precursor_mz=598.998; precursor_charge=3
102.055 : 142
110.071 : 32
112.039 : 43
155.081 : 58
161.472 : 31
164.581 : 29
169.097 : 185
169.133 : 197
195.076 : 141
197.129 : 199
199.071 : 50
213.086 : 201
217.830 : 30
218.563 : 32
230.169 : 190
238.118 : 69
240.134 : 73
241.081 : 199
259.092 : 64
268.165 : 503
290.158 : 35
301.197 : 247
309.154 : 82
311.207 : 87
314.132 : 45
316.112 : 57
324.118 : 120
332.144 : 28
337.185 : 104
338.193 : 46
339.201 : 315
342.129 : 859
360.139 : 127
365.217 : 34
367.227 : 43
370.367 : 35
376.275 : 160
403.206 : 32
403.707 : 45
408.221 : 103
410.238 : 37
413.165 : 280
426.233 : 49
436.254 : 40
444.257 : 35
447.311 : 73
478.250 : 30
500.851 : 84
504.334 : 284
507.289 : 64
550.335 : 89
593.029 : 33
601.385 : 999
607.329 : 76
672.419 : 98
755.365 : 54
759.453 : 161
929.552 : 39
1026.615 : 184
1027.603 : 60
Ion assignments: a1 = 102.055; PG internal = 155.081; AP internal = 169.097; PV-CO internal = 169.133; PV internal = 197.129; intact tag = 230.169; AAP internal = 240.134; b2-H2O = 241.081; b2 = 259.092; APV internal = 268.165; y4++ = 301.197; a3 = 332.144; APVA internal = 339.201; b3-H2O = 342.129; b3 = 360.139; y1 = 376.275; b4-H2O = 413.165; PAVSA internal = 426.233; PVAAP internal = 436.254; y2 = 447.311; y3 = 504.334; PVAAPA internal = 507.289; y4 = 601.385; y5 = 672.419; y6 = 759.453; y8 = 929.552; y9 = 1026.615
Hits: {"[Acetyl]-SETAPVAAPAVSAPGAK[TMT6plex]": "very high, 99%"}
PTMs: acetylation on the N-terminus and a TMT 6/10/11-plex tag on K17
Bond coverage: 10 of 16
Residues whose order the peaks leave open: S1-E2, A4-A8, A10-V11

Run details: The sample was prepared from Gallus gallus. Sample conditions: strain: specific-pathogen-free chicken; material: bursa of Fabricius; fraction: 8. The proteins were cleaved with trypsin. Data were collected with HCD fragmentation on Q Exactive Plus.